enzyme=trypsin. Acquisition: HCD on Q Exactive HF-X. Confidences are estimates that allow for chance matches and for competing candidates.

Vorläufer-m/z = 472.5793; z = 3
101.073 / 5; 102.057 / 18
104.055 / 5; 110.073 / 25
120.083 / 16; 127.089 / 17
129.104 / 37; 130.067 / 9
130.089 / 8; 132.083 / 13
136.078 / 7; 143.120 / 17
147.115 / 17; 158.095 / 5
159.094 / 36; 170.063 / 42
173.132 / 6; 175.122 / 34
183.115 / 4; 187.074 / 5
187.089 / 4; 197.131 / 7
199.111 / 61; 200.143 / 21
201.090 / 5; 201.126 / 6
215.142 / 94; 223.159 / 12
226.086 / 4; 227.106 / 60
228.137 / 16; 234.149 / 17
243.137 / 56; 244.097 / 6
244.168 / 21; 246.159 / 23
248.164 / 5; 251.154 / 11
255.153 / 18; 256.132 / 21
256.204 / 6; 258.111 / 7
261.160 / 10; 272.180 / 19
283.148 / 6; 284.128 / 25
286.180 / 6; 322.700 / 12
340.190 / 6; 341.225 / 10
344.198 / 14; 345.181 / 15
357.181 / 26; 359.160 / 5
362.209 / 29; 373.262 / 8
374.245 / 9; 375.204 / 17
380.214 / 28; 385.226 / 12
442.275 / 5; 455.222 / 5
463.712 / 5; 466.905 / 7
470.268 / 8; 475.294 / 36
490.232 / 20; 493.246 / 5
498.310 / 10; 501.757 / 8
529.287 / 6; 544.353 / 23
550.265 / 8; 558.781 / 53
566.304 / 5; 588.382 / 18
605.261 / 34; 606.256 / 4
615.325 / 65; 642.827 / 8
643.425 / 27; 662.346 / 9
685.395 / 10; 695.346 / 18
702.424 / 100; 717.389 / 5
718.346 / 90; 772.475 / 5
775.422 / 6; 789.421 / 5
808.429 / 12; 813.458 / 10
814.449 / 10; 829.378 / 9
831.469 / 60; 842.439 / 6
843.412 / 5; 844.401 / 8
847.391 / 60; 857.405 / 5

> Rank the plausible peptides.
* WLNQDDRDVVR (99%)

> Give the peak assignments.
175.122 y1, 373.262 y3, 322.700 y5++, 380.214 y6++, 501.757 y8++, 558.781 y9++, 615.325 y10++, 158.095 y1-NH3, 493.246 y8-NH3++, 550.265 y9-NH3++, 272.180 a2, 466.905 precursor-NH3+++, 101.073 Imm-Q, 159.094 Imm-W

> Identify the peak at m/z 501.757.
The annotation at m/z 501.757 is y8++, which stands for the last 8 residues (QDDRDVVR), charge 2+.

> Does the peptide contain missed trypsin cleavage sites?
No cut occurred after R7, so the count is 1.

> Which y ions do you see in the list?
y1, y3, y5, y6, y8, y9 and y10.

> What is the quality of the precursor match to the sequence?
m/z calculated: 472.5724. Resulting error: +14.6 ppm.